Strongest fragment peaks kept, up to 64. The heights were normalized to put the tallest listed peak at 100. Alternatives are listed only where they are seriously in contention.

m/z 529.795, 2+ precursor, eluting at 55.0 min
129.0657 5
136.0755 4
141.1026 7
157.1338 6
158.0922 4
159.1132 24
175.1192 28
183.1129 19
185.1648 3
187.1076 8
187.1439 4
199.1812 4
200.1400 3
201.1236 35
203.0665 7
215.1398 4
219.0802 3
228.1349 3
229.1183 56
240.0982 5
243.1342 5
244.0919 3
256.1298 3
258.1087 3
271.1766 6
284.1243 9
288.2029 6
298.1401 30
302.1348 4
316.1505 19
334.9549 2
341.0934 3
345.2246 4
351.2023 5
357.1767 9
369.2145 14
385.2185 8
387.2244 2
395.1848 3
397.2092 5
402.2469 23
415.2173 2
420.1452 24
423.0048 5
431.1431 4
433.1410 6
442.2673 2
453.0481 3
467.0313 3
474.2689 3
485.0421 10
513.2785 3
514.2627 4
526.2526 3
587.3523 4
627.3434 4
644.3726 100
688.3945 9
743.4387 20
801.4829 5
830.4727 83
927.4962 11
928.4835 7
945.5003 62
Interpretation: IDSVLENIR
Probability: 99%
Alternative assignments: none
Formula: C45H79N13O16
Bonds covered: 7 of 8
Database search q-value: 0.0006
Source protein: Dynein (PTSG_09935, F2UNK1)
Taxon: Salpingoeca rosetta
Observed mass: 1057.575 Da
Residues the ladder does not order: L5-E6
Identified fragments:
  158.0922 y1-17
  159.1132 int. SV-28
  175.1192 y1
  187.1076 int. SV
  200.1400 int. NI-28
  201.1236 a2
  203.0665 int. DS
  215.1398 int. LE-28
  228.1349 int. NI
  229.1183 b2
  243.1342 int. LE
  244.0919 int. EN
  271.1766 y2-17
  284.1243 int. DSV-18
  288.2029 y2
  298.1401 b3-18
  302.1348 int. DSV
  316.1505 b3
  357.1767 int. LEN
  385.2185 y3-17
  387.2244 a4
  397.2092 b4-18
  402.2469 y3
  415.2173 b4
  513.2785 y4-18
  514.2627 y4-17
  627.3434 y5-17
  644.3726 y5
  743.4387 y6
  830.4727 y7
  927.4962 y8-18
  945.5003 y8

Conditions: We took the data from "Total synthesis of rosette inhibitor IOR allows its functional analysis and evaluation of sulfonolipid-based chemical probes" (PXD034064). Enzyme used for proteolysis: trypsin.